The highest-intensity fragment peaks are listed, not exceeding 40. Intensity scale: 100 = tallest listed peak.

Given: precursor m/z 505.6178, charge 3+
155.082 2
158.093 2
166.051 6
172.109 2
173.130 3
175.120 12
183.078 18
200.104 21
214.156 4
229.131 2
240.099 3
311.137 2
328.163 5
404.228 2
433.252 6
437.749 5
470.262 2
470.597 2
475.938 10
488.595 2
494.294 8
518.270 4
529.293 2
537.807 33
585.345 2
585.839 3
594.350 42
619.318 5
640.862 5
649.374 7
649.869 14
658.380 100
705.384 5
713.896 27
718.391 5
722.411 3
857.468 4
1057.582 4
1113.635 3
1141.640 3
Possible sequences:
1. AQQLSIRVTNSAAR (prob. 99%)
Modified residues: none | Calculated mass: 1513.8325 Da | Bond coverage: 11 of 13 | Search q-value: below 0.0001 | Taxon: Trichoplusia ni | Residues the ladder does not order: S11-A13
Peak assignments:
155.082 2 ?
158.093 2 y1-NH3
166.051 6 ?
172.109 2 a2
173.130 3 ?
175.120 12 y1
183.078 18 b2-NH3
200.104 21 b2
214.156 4 ?
229.131 2 y2-NH3
240.099 3 ?
311.137 2 b3-NH3
328.163 5 b3
404.228 2 y4
433.252 6 ?
437.749 5 y8++
470.262 2 ?
470.597 2 ?
475.938 10 ?
488.595 2 ?
494.294 8 y9++
518.270 4 y5
529.293 2 y10-NH3++
537.807 33 y10++
585.345 2 y11-H2O++
585.839 3 y11-NH3++
594.350 42 y11++
619.318 5 y6
640.862 5 ?
649.374 7 y12-H2O++
649.869 14 y12-NH3++
658.380 100 y12++
705.384 5 ?
713.896 27 y13-NH3++
718.391 5 y7
722.411 3 y13++
857.468 4 y8-NH3
1057.582 4 y10-NH3
1113.635 3 ?
1141.640 3 ?

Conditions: The sample was prepared from Trichoplusia ni. Sample conditions: strain: High Five cells; material: purified recombinant human UBR4/KCMF1/CALM1 complex with copurified insect proteins; extract: HisTrap affinity and size-exclusion purification. For digestion, trypsin was used. Precursors were fragmented using HCD; instrument: Orbitrap Exploris 480.